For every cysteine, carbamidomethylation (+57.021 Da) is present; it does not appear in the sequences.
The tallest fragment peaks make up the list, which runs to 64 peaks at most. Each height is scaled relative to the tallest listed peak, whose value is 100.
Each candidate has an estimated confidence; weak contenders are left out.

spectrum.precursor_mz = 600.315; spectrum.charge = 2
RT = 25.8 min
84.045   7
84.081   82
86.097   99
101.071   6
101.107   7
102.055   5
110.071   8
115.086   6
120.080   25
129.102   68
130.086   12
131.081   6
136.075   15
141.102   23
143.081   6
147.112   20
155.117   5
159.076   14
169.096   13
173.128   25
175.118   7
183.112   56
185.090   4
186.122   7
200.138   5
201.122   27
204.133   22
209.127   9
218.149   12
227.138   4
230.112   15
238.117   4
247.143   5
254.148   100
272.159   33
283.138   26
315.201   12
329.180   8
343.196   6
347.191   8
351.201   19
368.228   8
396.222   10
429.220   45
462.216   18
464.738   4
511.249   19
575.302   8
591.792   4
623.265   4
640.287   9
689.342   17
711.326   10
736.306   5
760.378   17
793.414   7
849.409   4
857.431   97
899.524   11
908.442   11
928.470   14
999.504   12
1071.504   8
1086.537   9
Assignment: LSAAPANIDEAK
P(correct): 99%
PTMs: none | Chemical formula: C51H86N14O19 | Calculated monoisotopic mass: 1198.6194 Da | Protein match: Uncharacterized protein (PTTT1_LOCUS41181, A0A8J9SFN4) | Taxon: Phaeodactylum tricornutum | Observed mass: 1198.615 Da | Residues whose order the peaks leave open: none
Matched peaks: 147.112 -> y1, 218.149 -> y2, 347.191 -> y3, 462.216 -> y4, 575.302 -> y5, 689.342 -> y6, 760.378 -> y7, 857.431 -> y8, 429.220 -> y8++, 928.470 -> y9, 464.738 -> y9++, 999.504 -> y10, 1086.537 -> y11, 201.122 -> b2, 272.159 -> b3, 343.196 -> b4, 129.102 -> y1-H2O, 130.086 -> y1-NH3, 200.138 -> y2-H2O, 329.180 -> y3-H2O, 183.112 -> b2-H2O, 254.148 -> b3-H2O, 173.128 -> a2, 315.201 -> a4, 115.086 -> int. AA-CO, 131.081 -> int. SA-CO, 141.102 -> int. AP-CO, 143.081 -> int. AA, 159.076 -> int. SA, 169.096 -> int. AP, 230.112 -> int. SAA, 283.138 -> int. PAN, 396.222 -> int. PANI, 511.249 -> int. PANID, 640.287 -> int. PANIDE, 84.045 -> E-H2O immonium, 84.081 -> K-NH3 immonium, 86.097 -> L/I immonium, 101.107 -> K immonium, 102.055 -> E immonium

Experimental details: organism=Phaeodactylum tricornutum. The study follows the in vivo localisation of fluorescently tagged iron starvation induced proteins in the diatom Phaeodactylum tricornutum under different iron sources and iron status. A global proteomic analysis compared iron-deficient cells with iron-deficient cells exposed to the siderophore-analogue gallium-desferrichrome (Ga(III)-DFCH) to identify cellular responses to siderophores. The sample: material: cells. The sample was digested using trypsin. Mass spectrometer used: Q Exactive Plus.